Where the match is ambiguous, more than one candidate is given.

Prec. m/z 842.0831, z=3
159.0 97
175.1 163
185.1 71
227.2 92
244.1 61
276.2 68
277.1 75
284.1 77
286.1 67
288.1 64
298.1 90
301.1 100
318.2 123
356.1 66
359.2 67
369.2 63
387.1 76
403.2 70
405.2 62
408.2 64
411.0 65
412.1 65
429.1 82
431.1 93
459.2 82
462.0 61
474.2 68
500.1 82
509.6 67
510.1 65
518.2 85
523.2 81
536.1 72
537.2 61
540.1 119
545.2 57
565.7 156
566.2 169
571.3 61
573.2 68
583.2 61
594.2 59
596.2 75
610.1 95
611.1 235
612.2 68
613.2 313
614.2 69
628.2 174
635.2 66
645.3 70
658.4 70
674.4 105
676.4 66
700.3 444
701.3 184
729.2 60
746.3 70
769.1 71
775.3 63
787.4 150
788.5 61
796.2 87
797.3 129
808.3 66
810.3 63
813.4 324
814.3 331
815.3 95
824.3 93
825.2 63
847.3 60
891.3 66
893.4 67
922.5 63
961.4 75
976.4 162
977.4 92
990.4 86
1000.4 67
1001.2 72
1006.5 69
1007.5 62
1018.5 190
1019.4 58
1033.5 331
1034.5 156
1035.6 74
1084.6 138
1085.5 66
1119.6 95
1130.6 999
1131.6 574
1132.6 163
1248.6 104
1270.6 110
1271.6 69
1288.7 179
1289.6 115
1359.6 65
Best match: QGDQQAWFGFAGTPGYLSPEVLR (prob. 99%)
Modifications: none
Formula: C116H166N30O34
Calculated mass: 2523.2183 Da
Precursor error: +3.6 ppm
Bonds covered: 17 of 22
Measured neutral mass: 2523.227 Da
Termini: one end was not made by the enzyme
Annotated peaks:
y1 175.1
y2 288.1
y3 387.1
y5 613.2
y6 700.3
y7 813.4
y8 976.4
y9 1033.5
y10 1130.6
y10++ 565.7
y12 1288.7
y13 1359.6
b3 301.1
b4 429.1
b6 628.2
b7 814.3
b8 961.4
b9 1018.5
b14++ 746.3
y3-H2O 369.2
y12-H2O 1270.6
b4-NH3 412.1
b5-NH3 540.1
b6-NH3 611.1
b7-H2O 796.2
b7-NH3 797.3
b9-H2O 1000.4
a9 990.4
Imm-W 159.0
b6-NH3 isotope 612.2
y5 isotope 614.2
y6 isotope 701.3
b7 isotope 815.3
y8 isotope 977.4
b9 isotope 1019.4
y9 isotope 1034.5
y10 isotope 1131.6
y12 isotope 1289.6

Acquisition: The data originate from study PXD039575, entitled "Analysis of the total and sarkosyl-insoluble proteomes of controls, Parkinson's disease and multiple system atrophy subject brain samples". The sample analysed here came from Homo sapiens. Sample conditions: material: post-mortem brain tissue. Protein digestion was performed with trypsin. Instrument used: Orbitrap Fusion Lumos. Fragmentation used: HCD. Fragment masses are of low resolution, good to about 0.5 m/z.